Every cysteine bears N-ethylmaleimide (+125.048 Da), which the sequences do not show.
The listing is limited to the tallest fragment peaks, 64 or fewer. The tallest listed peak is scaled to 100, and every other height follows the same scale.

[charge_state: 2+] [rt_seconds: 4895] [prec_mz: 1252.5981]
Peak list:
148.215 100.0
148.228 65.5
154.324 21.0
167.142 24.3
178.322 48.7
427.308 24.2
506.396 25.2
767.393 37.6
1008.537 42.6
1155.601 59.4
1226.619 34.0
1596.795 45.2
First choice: LEYDQSTAANNAAFQIFAATTEK (low)
Fragment ions: 767.39 is y7, 1008.54 is y9, 1155.60 is y10, 1226.62 is y11, 1596.80 is y15

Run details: Species in the dataset: Yarrowia lipolytica and Rhodotorula toruloides. Sample details: strain: IFO0880; material: cells; method: label-free data-dependent acquisition, Orbitrap Fusion Lumos. The proteins had been digested by trypsin. The peptide ions were fragmented by HCD.